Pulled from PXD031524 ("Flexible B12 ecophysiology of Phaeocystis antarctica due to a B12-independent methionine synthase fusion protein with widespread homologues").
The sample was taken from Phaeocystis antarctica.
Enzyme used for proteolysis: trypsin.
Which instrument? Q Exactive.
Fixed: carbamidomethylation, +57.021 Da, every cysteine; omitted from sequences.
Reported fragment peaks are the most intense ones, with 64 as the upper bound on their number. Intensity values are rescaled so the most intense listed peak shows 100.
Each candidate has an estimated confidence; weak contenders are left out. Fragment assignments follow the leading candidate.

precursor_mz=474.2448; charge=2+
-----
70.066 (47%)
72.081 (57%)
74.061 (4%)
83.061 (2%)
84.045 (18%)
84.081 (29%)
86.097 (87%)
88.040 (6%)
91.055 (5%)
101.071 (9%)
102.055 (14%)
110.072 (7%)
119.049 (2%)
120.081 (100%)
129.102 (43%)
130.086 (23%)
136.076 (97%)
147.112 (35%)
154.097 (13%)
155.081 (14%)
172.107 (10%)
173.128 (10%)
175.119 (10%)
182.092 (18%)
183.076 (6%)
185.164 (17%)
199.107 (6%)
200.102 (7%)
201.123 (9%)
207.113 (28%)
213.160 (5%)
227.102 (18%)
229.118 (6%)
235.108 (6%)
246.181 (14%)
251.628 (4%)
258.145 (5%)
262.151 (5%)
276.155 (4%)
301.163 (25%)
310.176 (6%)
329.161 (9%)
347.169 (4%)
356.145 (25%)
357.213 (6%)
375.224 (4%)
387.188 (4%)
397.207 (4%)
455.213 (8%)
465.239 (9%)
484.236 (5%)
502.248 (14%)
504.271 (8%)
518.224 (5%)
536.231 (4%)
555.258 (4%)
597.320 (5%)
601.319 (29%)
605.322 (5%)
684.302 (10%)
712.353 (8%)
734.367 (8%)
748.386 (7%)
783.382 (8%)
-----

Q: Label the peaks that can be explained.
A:
70.07: P immonium
72.08: V immonium
84.05: E-H2O immonium
84.08: K-NH3 immonium
101.07: a1
102.06: E immonium
120.08: F immonium
129.10: y1-H2O
130.09: y1-NH3
147.11: y1
172.11: a2
182.09: b2-H2O
183.08: b2-NH3
199.11: int(PE-CO)
200.10: b2
201.12: int(EV-CO)
227.10: int(PE)
229.12: int(EV)
246.18: y2
301.16: y5 2+
329.16: b3-H2O
347.17: b3
356.15: int(PEE)
357.21: y3-H2O
375.22: y3
455.21: int(PEEV)
465.24: prec-H2O 2+
504.27: y4
555.26: b5-H2O
601.32: y5
684.30: b6-H2O
748.39: y6

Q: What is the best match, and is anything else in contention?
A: QAFPEEVK 0.99
Likely co-fragmented peptide: YADLSSYK [z=2] - b2 235.11, y2 310.18, y3 397.21, y4 484.24, y5 597.32, y6 712.35, y7 783.38